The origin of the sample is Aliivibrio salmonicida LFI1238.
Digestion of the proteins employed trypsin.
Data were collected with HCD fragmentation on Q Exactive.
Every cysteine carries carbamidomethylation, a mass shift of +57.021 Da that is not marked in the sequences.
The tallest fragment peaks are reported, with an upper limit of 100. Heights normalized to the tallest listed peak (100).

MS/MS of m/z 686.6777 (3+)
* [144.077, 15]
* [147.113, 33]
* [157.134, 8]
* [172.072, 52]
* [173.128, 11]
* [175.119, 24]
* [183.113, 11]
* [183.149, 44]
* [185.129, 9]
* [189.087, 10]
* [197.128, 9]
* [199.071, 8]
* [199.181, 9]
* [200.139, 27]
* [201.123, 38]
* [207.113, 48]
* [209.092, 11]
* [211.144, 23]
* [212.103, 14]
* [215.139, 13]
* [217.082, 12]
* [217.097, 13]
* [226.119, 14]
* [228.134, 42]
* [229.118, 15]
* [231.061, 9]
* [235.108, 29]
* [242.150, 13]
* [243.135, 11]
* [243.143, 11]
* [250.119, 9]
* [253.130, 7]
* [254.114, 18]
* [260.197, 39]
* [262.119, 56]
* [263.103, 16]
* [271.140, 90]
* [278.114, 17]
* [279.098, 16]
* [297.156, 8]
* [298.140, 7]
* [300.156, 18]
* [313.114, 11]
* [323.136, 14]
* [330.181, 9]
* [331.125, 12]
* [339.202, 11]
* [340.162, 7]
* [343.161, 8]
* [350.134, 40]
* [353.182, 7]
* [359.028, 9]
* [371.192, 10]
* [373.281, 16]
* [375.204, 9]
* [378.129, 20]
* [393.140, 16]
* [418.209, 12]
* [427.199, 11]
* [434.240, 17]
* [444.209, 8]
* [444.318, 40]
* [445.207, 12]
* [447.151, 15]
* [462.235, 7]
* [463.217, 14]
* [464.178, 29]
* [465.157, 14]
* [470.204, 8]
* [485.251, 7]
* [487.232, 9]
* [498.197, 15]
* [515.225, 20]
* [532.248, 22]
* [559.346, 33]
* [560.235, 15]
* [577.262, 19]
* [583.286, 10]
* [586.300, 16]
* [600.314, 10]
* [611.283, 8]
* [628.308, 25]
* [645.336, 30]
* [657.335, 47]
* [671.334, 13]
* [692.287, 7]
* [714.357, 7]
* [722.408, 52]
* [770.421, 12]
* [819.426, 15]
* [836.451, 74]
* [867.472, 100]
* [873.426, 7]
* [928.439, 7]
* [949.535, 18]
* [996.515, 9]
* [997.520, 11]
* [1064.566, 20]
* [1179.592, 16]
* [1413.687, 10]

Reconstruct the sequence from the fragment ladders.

Neutral precursor mass: 2057.011 Da, from m/z 686.6777 at charge 3+.

The y ions, taken from the C-terminus, build up from water plus a proton (19.018):
y1 147.113: +128.095 = K
y2 260.197: +113.084 = L/I
y3 373.281: +113.084 = L/I
y4 444.318: +71.037 = A
y5 559.346: +115.028 = D
y6 722.408: +163.062 = Y
y7 836.451: +114.043 = N
y8 949.535: +113.084 = L/I
y9 1064.566: +115.031 = D
y10 1179.592: +115.026 = D
y12 1413.687: +234.095 = possibly A + Y, or F + S, or H + P (order not shown)
Taking the last y ion from MH+ leaves 644.33 = an unassigned stretch

Starting from a proton (1.007), the b series reads from the N-terminus:
b2 172.072: +171.065 = possibly G + N (order not shown)
b3 271.140: +99.068 = V
b4 418.209: +147.069 = F
b5 532.248: +114.039 = N
b6 645.336: +113.088 = L/I

That gives <gap 171.065>VFNL<gap 234.095>DDLNYDALLK; these steps do not settle the rest. Each L may be isoleucine.

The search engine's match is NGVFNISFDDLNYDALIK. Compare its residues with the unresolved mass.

NG weighs 171.064, for the gap of 171.065.
SF weighs 234.100, for the gap of 234.095.
Peptide mass: 2057.011 Da (calculated).

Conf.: 99%
Matched peaks: 144.077 -> a2, 147.113 -> y1, 172.072 -> b2, 243.143 -> a3, 253.130 -> b3-H2O, 254.114 -> b3-NH3, 260.197 -> y2, 271.140 -> b3, 300.156 -> int DAL, 343.161 -> int DLN, 350.134 -> int SFD, 373.281 -> y3, 375.204 -> int FNI, 378.129 -> int FDD, 393.140 -> int NYD, 418.209 -> b4, 444.318 -> y4, 462.235 -> int FNIS, 463.217 -> int ISFD, 464.178 -> int NYDA, 515.225 -> b5-NH3, 532.248 -> b5, 559.346 -> y5, 628.308 -> b6-NH3, 645.336 -> b6, 714.357 -> b7-H2O, 722.408 -> y6, 819.426 -> y7-NH3, 836.451 -> y7, 949.535 -> y8, 1064.566 -> y9, 1179.592 -> y10, 1413.687 -> y12